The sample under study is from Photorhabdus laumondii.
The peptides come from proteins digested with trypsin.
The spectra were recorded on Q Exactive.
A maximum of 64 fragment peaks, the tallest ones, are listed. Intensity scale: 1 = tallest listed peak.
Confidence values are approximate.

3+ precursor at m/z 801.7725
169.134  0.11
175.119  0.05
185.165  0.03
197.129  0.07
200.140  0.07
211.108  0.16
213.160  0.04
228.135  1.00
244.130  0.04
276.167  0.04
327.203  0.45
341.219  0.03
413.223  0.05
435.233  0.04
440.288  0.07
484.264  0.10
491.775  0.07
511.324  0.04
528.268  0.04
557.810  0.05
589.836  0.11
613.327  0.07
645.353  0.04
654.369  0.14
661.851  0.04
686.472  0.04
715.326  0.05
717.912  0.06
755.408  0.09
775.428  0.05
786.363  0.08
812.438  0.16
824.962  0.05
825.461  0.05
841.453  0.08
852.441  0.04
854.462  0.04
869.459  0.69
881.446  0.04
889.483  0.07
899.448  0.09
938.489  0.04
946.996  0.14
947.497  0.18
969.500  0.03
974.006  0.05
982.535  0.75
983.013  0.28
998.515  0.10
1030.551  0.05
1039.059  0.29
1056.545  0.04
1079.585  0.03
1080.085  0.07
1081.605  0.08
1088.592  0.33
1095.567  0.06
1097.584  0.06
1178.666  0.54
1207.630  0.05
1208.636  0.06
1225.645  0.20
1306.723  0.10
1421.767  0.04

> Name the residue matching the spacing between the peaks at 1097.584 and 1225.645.
Gap: 128.061 | Match: glutamine (Q) | Residue mass: 128.059

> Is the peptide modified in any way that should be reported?
No, there is none to report.

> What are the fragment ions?
228.14 b2 | 982.54 y10 | 869.46 y9 | 1178.67 y12 | 327.20 b3 | 1088.59 y21(2+) | 1039.06 y20(2+) | 1225.65 b11 | 947.50 y18(2+) 13C | 211.11 b2-17 | 812.44 y8 | 947.00 y18(2+) | 654.37 y6 | 169.13 int PV-28 | 589.84 y12(2+) | 484.26 y4 | 1306.72 y13 | 1081.61 y11 | 491.78 y10(2+) | 440.29 b4 | 613.33 b11(2+) | 889.48 y17(2+) | 197.13 int PV | 200.14 a2 | 1080.09 y21-17(2+) | 717.91 y14(2+) | 1097.58 b10 | 1208.64 b11-18 13C | 974.01 y19-17(2+) | 413.22 y3 | 1030.55 y20-17(2+) | 775.43 y15(2+) | 175.12 y1 | 1207.63 b11-18 | 276.17 y2 | 511.32 b5 | 661.85 b12(2+) | 213.16 int VL | 244.13 int DK | 645.35 y13-17(2+) | 852.44 y9-17 | 938.49 y18-17(2+) | 1421.77 b13 | 435.23 y9(2+) | 854.46 b8 | 185.17 int VL-28 | 341.22 int QVL

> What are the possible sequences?
VQVLADEVDKQPVLGGTGIAHTR
Assignment confidence: high